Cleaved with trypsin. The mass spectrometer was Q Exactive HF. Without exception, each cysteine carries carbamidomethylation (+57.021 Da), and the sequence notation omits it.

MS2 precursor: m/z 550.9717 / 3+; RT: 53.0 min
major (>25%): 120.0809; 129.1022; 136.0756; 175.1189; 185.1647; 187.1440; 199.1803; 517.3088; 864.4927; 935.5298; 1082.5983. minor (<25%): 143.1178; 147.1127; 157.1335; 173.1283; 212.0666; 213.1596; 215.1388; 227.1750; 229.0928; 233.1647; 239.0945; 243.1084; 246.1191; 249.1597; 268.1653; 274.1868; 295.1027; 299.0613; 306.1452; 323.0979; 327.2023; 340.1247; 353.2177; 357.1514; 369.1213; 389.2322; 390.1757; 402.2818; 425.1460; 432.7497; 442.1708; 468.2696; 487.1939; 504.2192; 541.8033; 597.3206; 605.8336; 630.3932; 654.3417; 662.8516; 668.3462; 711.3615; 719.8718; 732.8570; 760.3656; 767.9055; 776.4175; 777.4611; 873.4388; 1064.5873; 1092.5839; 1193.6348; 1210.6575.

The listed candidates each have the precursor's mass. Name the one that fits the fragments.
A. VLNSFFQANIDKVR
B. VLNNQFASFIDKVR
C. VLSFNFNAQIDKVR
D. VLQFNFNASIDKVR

B, peptide VLNNQFASFIDKVR. The counts of b and y ions that match are 10 for A, 20 for B, 8 for C and 8 for D.

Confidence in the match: 99%
Annotation:
| m/z | ion |
|---|---|
| 120.08 | F immonium |
| 175.12 | y1 |
| 185.16 | a2 |
| 213.16 | b2 |
| 229.09 | NN internal |
| 243.11 | NQ internal |
| 274.19 | y2 |
| 306.15 | FAS internal |
| 327.20 | b3 |
| 357.15 | NNQ internal |
| 389.23 | y6²⁺ |
| 390.18 | NQF internal |
| 402.28 | y3 |
| 432.75 | y7²⁺ |
| 468.27 | y8²⁺ |
| 504.22 | NNQF internal |
| 517.31 | y4 |
| 541.80 | y9²⁺ |
| 597.32 | y10-NH3²⁺ |
| 605.83 | y10²⁺ |
| 630.39 | y5 |
| 654.34 | y11-NH3²⁺ |
| 662.85 | y11²⁺ |
| 711.36 | y12-NH3²⁺ |
| 719.87 | y12²⁺ |
| 767.91 | y13-NH3²⁺ |
| 776.42 | y13²⁺ |
| 777.46 | y6 |
| 864.49 | y7 |
| 935.53 | y8 |
| 1064.59 | y9-H2O |
| 1082.60 | y9 |
| 1193.63 | y10-NH3 |
| 1210.66 | y10 |